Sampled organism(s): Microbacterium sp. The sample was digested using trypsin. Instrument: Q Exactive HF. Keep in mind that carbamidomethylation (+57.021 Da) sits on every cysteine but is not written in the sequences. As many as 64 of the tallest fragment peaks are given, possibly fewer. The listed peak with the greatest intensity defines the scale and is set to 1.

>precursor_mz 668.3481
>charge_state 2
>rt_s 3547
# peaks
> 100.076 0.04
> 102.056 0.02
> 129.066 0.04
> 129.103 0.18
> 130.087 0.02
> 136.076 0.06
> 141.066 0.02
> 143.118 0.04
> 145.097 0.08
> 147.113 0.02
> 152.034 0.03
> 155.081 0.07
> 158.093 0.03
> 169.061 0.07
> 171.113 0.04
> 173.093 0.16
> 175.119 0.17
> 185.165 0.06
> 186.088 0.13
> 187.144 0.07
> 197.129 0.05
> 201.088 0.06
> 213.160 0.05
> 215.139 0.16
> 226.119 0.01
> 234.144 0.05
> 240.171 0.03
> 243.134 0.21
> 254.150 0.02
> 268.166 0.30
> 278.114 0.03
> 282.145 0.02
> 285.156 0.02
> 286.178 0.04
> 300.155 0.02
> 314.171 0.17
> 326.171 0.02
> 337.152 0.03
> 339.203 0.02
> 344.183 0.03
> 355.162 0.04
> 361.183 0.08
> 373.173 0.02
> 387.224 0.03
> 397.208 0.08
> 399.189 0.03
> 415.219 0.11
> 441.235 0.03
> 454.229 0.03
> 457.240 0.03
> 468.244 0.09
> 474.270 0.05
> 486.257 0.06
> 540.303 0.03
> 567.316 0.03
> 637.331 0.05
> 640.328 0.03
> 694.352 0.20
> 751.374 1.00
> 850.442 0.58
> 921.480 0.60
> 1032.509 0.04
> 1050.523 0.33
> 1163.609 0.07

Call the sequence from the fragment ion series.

The 2+ precursor ion, m/z 668.3481, has neutral mass 1334.682 Da.

For the y series, read from the C-terminus and start from water plus a proton (19.018):
y1 175.119: +156.101 = R
y 361.183: +186.064 = perhaps W, or A + D, or E + G (order unknown)
y 474.270: +113.087 = L/I
y 637.331: +163.061 = Y
y 694.352: +57.021 = G
y 751.374: +57.022 = G
y 850.442: +99.068 = V
y 921.480: +71.038 = A
y 1050.523: +129.043 = E
y 1163.609: +113.086 = L/I
Step from the final y ion to the whole peptide (MH+): 172.08 = perhaps A + T (order unknown)

b ladder, starting at 1.007 for a proton, read from the N-terminus:
b2 173.093: +172.086 = perhaps A + T (order unknown)
b3 286.178: +113.085 = L/I
b4 415.219: +129.041 = E
b5 486.257: +71.038 = A

That gives [172.086 Da]LEAVGGYL[186.064 Da]R; these steps do not settle the rest. L = Leu or Ile.

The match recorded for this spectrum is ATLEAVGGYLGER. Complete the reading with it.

Gap 172.086 -> AT (172.085)
Gap 186.064 -> GE (186.064)
The peptide's calculated mass is 1334.683 Da.

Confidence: near certain, 99%
Annotation:
ion	m/z
y1	175.12
y3	361.18
y4	474.27
y5	637.33
y6	694.35
y7	751.37
y8	850.44
y9	921.48
y10	1050.52
y11	1163.61
b2	173.09
b3	286.18
b4	415.22
b5	486.26
y1-NH3	158.09
y4-NH3	457.24
y10-H2O	1032.51
b2-H2O	155.08
b3-H2O	268.17
b4-H2O	397.21
b5-H2O	468.24
b6-H2O	567.32
a2	145.10
a4	387.22
int. AV-CO	143.12
int. AV	171.11
int. TL-CO	187.14
int. TL-H2O	197.13
int. EA	201.09
int. TL	215.14
int. LE	243.13
int. GGY	278.11
int. EAV-H2O	282.15
int. AVGG	285.16
int. EAV	300.16
int. LEA	314.17
int. TLE-H2O	326.17
int. TLE	344.18
immonium E	102.06
immonium Y	136.08